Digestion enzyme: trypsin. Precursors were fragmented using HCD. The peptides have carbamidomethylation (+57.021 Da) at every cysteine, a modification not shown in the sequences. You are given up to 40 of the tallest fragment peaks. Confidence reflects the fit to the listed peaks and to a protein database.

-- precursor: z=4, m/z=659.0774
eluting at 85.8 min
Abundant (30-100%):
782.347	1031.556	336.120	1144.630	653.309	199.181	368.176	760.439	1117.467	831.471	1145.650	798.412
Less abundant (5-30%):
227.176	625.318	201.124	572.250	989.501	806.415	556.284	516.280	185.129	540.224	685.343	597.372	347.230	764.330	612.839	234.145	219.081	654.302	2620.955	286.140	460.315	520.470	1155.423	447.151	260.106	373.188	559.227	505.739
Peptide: MVHN(+0.98)GIEYGDMQLIAEAYHLLSK
Chance of being right: 95%
Competing matches: none found
Mods: deamidation on N4; Backbone bonds with an ion: 13 of 22; Observed mass: 2632.280 Da; Order taken from the database: M1-H3, N4-G5, Y8-D10, M11-L13, A15-E16, S22-K23
Ions assigned:
* 185.13 = internal IA
* 199.18 = internal LI-CO
* 201.12 = internal LS
* 227.18 = internal LI
* 234.15 = y2
* 260.11 = internal MQ
* 286.14 = internal N(+0.98)GI
* 336.12 = internal YGD
* 347.23 = y3
* 368.18 = b3
* 373.19 = internal MQL
* 460.32 = y4
* 516.28 = y9(2+)
* 540.22 = b5
* 559.23 = b10(2+)
* 597.37 = y5
* 653.31 = b6
* 760.44 = y6
* 764.33 = b7-H2O
* 782.35 = b7
* 831.47 = y7
* 1031.56 = y9
* 1117.47 = b10
* 1144.63 = y10